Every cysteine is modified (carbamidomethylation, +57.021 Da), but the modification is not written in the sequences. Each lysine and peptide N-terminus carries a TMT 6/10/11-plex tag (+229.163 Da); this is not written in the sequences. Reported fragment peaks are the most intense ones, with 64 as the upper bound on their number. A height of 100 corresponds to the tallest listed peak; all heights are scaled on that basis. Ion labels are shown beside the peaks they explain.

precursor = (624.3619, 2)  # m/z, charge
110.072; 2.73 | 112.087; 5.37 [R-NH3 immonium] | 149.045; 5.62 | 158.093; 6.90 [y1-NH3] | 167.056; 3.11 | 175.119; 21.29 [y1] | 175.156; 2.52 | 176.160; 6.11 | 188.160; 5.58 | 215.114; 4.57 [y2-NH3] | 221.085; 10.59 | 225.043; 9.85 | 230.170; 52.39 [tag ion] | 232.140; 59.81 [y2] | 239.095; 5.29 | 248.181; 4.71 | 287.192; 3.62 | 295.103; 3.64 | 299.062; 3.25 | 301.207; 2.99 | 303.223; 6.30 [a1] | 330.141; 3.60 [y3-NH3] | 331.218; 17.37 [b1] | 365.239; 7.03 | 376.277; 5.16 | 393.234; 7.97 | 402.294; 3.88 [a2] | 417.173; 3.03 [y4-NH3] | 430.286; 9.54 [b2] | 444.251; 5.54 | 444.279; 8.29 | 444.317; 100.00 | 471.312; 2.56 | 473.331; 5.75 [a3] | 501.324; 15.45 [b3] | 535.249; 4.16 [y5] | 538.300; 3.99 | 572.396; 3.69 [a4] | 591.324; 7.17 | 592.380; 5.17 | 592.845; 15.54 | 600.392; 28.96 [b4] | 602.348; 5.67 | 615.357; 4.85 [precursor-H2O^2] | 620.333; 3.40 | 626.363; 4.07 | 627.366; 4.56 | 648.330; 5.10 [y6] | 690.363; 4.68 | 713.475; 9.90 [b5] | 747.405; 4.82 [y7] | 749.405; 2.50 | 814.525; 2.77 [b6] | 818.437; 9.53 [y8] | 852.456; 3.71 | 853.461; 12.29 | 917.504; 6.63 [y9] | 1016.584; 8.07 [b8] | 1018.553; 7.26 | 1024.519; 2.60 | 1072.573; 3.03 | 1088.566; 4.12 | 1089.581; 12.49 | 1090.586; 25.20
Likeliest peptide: TVAVITSDGR
Posterior probability: 0.99
PTMs: only the fixed ones | Elemental formula: C50[13C]4H95N14[15N]O18 | Precursor error: +0.7 ppm | Bonds covered: 8 of 9 | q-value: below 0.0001 | Protein match: U6 snRNA-associated Sm-like protein LSm8 (Lsm8, A6IE42) | Residues: 12-21 | Taxon: Rattus norvegicus | Observed mass: 1246.709 Da

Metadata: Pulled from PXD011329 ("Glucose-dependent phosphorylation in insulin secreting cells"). Organism: Rattus norvegicus. Conditions of this sample: strain: INS-1E; material: cell lysate; medium: Krebs-Ringer bicarbonate HEPES buffer; multiplexed conditions: high glucose 16.7 mM and low glucose 2.5 mM at 5, 30 and 60 min. Cleaved with trypsin. MS instrument: LTQ Orbitrap Elite.